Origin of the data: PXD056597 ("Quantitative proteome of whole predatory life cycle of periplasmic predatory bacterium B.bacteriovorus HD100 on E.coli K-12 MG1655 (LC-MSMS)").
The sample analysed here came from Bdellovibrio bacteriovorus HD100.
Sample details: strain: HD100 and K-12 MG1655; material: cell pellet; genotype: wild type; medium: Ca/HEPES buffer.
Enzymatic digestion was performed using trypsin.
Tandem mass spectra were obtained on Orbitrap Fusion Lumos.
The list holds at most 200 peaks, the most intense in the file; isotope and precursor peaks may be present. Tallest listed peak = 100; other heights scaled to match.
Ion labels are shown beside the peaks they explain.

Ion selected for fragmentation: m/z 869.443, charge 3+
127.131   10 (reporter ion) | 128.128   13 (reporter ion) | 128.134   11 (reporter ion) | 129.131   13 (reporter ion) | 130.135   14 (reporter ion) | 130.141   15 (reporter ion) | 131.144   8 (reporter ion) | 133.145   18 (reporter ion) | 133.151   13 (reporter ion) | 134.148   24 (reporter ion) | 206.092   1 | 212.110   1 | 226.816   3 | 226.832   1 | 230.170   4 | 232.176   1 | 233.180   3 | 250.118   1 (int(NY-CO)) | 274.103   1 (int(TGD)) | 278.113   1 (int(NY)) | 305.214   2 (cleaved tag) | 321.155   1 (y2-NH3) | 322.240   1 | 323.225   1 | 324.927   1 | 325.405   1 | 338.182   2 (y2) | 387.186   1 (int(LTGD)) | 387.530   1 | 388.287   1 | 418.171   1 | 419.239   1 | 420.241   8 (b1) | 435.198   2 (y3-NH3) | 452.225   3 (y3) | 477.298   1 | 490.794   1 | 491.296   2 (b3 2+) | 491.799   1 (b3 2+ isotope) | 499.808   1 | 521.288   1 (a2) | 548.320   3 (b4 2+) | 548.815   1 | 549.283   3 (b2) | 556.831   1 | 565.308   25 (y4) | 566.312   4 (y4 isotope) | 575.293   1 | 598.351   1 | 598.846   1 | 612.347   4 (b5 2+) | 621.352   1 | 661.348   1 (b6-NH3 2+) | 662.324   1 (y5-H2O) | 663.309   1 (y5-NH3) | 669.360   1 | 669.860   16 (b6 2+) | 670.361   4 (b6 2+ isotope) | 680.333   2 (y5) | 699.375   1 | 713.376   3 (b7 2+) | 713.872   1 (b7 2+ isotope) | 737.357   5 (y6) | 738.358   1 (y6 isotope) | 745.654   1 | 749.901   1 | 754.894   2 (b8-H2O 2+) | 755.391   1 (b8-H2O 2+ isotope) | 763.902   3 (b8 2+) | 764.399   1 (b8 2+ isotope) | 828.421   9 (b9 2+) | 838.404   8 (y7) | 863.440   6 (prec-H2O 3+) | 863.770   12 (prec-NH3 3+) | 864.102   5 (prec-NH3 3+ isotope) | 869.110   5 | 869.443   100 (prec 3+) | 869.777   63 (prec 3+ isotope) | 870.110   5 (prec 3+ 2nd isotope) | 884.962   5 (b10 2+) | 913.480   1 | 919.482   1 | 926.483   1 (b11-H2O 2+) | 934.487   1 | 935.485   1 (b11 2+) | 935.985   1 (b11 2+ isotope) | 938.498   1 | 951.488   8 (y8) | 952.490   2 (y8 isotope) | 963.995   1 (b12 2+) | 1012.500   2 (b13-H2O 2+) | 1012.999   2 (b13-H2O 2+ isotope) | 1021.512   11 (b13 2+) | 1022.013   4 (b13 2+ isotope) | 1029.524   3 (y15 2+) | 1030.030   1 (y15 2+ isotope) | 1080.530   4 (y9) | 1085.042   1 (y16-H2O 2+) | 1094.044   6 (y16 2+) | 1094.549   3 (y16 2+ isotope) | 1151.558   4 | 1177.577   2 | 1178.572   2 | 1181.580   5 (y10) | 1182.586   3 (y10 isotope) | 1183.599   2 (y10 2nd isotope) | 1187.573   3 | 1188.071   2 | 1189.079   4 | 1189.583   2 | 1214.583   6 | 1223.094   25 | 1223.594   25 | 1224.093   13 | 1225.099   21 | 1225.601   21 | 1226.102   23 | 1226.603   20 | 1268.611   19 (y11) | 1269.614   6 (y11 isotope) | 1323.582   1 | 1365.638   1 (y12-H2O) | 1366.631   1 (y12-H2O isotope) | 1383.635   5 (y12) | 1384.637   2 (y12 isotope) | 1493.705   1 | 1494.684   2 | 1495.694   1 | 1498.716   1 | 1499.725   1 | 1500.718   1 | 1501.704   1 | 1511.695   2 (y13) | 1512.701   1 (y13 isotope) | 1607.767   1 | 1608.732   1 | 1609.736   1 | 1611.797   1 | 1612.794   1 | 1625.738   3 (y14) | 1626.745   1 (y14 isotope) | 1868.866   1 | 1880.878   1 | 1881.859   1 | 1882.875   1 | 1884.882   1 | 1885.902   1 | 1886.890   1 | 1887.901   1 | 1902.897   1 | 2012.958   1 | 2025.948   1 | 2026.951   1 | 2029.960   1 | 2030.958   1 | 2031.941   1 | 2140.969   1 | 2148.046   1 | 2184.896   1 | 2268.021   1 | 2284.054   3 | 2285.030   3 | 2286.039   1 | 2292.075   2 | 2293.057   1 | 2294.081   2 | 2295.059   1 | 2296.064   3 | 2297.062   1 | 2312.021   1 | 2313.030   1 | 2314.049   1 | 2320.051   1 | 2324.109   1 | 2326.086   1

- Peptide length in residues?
  Its length is 17 residues.

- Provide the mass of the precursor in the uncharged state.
  Mass (neutral) 2605.307 Da, computed as (m/z − 1.00728) × 3.

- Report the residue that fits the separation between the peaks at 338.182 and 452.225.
  Peak-to-peak difference 114.043; matches asparagine (N), residue mass 114.043.

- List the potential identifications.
  [TMTpro]-DEK[TMTpro]NQDSTELTGDINYR
Reliability: firm

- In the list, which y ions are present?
  y2, y3, y4, y5, y6, y7, y8, y9, y10, y11, y12, y13, y14, y15 and y16.

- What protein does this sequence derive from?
  Serine protein kinase (prkA, Q6MR70), residues 257 to 273.

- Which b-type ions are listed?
  b1, b2, b3, b4, b5, b6, b7, b8, b9, b10, b11, b12 and b13.

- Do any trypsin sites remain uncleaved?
  1 left uncut: after K3.